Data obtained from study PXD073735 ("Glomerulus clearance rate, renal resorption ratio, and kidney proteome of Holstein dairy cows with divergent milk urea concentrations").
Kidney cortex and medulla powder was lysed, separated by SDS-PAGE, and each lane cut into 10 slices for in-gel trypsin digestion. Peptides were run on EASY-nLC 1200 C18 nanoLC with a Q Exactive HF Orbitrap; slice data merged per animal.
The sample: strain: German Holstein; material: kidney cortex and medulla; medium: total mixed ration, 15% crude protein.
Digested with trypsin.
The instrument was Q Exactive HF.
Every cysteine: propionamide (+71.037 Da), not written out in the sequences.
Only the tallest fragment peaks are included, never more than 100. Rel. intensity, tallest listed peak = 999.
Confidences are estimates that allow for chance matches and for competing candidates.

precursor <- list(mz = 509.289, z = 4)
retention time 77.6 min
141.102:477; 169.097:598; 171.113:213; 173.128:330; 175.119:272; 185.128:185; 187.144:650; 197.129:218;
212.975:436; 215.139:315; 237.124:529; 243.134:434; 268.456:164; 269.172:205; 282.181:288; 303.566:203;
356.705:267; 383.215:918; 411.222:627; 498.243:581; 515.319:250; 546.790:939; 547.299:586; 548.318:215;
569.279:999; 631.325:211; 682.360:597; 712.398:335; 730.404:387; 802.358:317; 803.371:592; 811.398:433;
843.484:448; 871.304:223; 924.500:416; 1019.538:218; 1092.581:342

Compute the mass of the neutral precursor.
2033.127 Da, i.e. (m/z − 1.00728) × 4.

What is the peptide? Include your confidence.
KISSVQSIVPALEIAN[+0.9840]AHR - 99%

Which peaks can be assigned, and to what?
141.102 -> internal-PA-CO; 169.097 -> internal-PA; 175.119 -> y_1+; 185.128 -> internal-AL; 197.129 -> internal-VP; 215.139 -> internal-LE-CO; 243.134 -> internal-LE; 282.181 -> internal-PAL; 356.705 -> b_7-H2O++; 383.215 -> y_3+; 411.222 -> internal-PALE; 498.243 -> y_4+; 515.319 -> b_5+; 546.790 -> y_10++; 569.279 -> y_5+; 682.360 -> y_6+; 712.398 -> b_7-H2O+; 730.404 -> b_7+; 811.398 -> y_7+; 843.484 -> b_8+; 924.500 -> y_8+; 1092.581 -> y_10+

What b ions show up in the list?
b5, b7 and b8.

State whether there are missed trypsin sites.
Missed after K1; count 1.

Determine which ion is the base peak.
The ion at m/z 569.279 is y_5+, corresponding to the last 5 residues (ANAHR), charge 1+.